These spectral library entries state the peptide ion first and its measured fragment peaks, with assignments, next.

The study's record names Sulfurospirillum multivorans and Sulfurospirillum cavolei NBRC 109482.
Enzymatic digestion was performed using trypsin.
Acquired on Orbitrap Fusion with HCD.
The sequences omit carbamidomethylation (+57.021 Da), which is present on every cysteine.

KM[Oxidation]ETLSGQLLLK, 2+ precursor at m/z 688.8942
```text
{110.071, 8},
{120.081, 13},
{129.102, 100} y1-H2O,
{130.086, 16} y1-NH3,
{136.076, 8},
{141.102, 12},
{147.113, 39} y1,
{169.097, 15},
{173.454, 23},
{175.119, 12},
{201.123, 10},
{212.139, 17} b2-CH4SO,
{221.128, 43},
{229.155, 7},
{231.097, 13},
{241.082, 9},
{249.123, 8},
{256.166, 11},
{259.092, 23},
{260.197, 31} y2,
{276.137, 10} b2,
{276.171, 8},
{283.140, 8},
{286.139, 11},
{370.208, 11},
{373.281, 12} y3,
{502.758, 9} b9++,
{556.745, 14},
{565.259, 52},
{615.338, 11},
{619.313, 7} b5,
{632.287, 8},
{648.382, 7},
{656.410, 28},
{656.896, 95} prec-CH4SO++,
{671.446, 11} y6,
{679.891, 10} prec-H2O++,
{680.383, 17} prec-NH3++,
{758.478, 25} y7,
{760.346, 8},
{764.314, 7},
{784.468, 7},
{816.447, 12},
{847.378, 12},
{871.563, 16} y8,
{877.399, 7},
{891.425, 22} b8,
{895.346, 12},
{915.509, 10},
{917.495, 16},
{940.509, 10} b9-CH4SO,
{961.420, 38},
{972.609, 23} y9,
{1004.509, 20} b9,
{1018.543, 21},
{1032.458, 30},
{1053.594, 12} b10-CH4SO,
{1101.573, 39},
{1101.652, 36} y10,
{1117.596, 18} b10,
{1129.510, 65},
{1184.689, 20} y11-CH4SO,
{1230.676, 7} b11,
{1248.689, 19} y11
```
Estimated probability: 0.99

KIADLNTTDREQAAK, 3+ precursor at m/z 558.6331
```text
{129.102, 96} y1-H2O,
{130.086, 12} y1-NH3,
{147.113, 21} y1,
{155.118, 3},
{157.134, 2} IA-CO internal,
{185.129, 2} IA internal,
{197.165, 20},
{200.140, 3} y2-H2O,
{201.124, 3} y2-NH3,
{214.192, 4} a2,
{218.150, 13} y2,
{224.176, 4} b2-H2O,
{225.160, 5} b2-NH3,
{228.135, 2} LN internal,
{238.083, 2},
{242.187, 5} b2,
{289.187, 6} y3,
{300.156, 8} IAD internal,
{351.699, 4} y6++,
{402.704, 2},
{411.225, 2} b4-NH3,
{417.246, 3} y4,
{428.251, 4} b4,
{486.239, 2},
{486.730, 3},
{495.245, 5},
{510.260, 3} y9++,
{541.336, 2} b5,
{549.753, 10},
{552.959, 24} prec-NH3+++,
{567.282, 6} y10++,
{572.767, 2},
{608.286, 2},
{623.825, 25} y11++,
{667.343, 4},
{681.338, 15} y12++,
{684.844, 3} b12-NH3++,
{693.357, 5} b12++,
{702.392, 6} y6,
{707.852, 5} y13-H2O++,
{708.347, 5} y13-NH3++,
{714.879, 3},
{716.857, 100} y13++,
{720.362, 2} b13-NH3++,
{728.875, 7} b13++,
{750.397, 2},
{750.899, 2},
{755.883, 2} b14-NH3++,
{764.394, 7} b14++,
{764.893, 8} y14-NH3++,
{773.399, 52} y14++,
{778.391, 3},
{817.419, 3} y7,
{861.423, 3},
{918.467, 5} y8,
{1016.467, 2},
{1019.515, 5} y9,
{1116.532, 2} y10-NH3,
{1133.558, 5} y10,
{1144.526, 3},
{1215.563, 4},
{1258.607, 2},
{1286.601, 4},
{1399.684, 2}
```
Estimated probability: 0.99

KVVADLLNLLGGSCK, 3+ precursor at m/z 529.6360
```text
{110.071, 10},
{120.081, 34},
{129.102, 25} y1-H2O,
{130.086, 8} y1-NH3,
{133.043, 11} C(cam) immonium,
{136.076, 35},
{147.113, 15} y1,
{159.092, 14},
{173.128, 7},
{173.451, 18},
{173.456, 4},
{175.119, 5},
{199.180, 6},
{200.139, 7},
{217.097, 4} y4-H2O++,
{217.133, 7},
{228.134, 6} LGG internal,
{245.128, 23},
{260.197, 12},
{302.636, 5},
{307.143, 9} y2,
{311.642, 28},
{334.155, 5},
{345.702, 18},
{359.240, 6},
{370.171, 8},
{370.663, 7},
{379.176, 72},
{393.174, 23},
{427.204, 8},
{431.208, 43},
{435.718, 8},
{446.276, 19},
{451.197, 11} y4,
{503.319, 6},
{508.218, 84} y5,
{513.303, 6} b5,
{516.297, 7},
{543.332, 4},
{544.292, 14},
{573.372, 11},
{593.345, 11},
{605.251, 11},
{614.789, 17},
{616.403, 8},
{621.303, 36} y6,
{622.277, 30},
{626.387, 29} b6,
{690.398, 100},
{720.905, 5},
{734.388, 7} y7,
{739.472, 13} b7,
{757.346, 12},
{768.313, 13},
{785.341, 42},
{803.481, 5},
{836.488, 6} b8-NH3,
{843.531, 6},
{848.430, 12} y8,
{853.515, 34} b8,
{898.425, 7},
{966.598, 15} b9,
{972.572, 6},
{1085.658, 5}
```
Estimated probability: 0.99